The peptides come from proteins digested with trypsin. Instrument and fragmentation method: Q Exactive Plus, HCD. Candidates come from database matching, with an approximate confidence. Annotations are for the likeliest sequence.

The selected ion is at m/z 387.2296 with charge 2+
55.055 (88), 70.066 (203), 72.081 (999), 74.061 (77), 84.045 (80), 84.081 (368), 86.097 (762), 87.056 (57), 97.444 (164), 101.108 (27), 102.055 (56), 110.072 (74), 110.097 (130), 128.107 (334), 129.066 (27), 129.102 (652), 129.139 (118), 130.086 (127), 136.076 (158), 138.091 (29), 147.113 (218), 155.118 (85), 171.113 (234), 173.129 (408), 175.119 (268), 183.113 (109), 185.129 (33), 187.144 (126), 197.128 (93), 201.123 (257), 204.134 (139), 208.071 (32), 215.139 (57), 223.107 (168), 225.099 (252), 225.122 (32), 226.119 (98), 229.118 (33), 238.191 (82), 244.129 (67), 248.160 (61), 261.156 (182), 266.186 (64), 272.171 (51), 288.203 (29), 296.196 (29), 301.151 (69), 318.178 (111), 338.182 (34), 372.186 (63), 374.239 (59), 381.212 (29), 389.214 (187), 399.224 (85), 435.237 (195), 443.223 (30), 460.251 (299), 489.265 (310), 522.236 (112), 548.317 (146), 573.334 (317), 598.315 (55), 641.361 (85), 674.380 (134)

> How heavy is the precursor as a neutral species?
The expression (m/z − 1.00728) × 2 evaluates to 772.445 Da.

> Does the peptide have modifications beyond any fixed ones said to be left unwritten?
Negative.

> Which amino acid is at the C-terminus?
Lysine (K).

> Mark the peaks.
y1 +K at 147.113, y2 +G at 204.134, y3 +N at 318.178, y4 +A at 389.214, y5 +A at 460.251, y6 +L at 573.334, y7 +T at 674.380, b2 +VT at 201.123, y1-H2O at 129.102, y1-NH3 at 130.086, y3-NH3 at 301.151, y4-NH3 at 372.186, y5-NH3 at 443.223, b2-H2O at 183.113, b3-H2O at 296.196, a2 at 173.129, internal-LA at 185.129, internal-TL-CO at 187.144, internal-TL-H2O at 197.128, internal-TL at 215.139, immonium V at 72.081, immonium T at 74.061, immonium K-NH3 at 84.081, immonium L/I at 86.097, immonium N at 87.056, immonium K at 101.108

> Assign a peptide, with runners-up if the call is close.
VTLAANGK (0.99)

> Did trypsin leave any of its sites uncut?
None present.

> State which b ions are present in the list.
b2.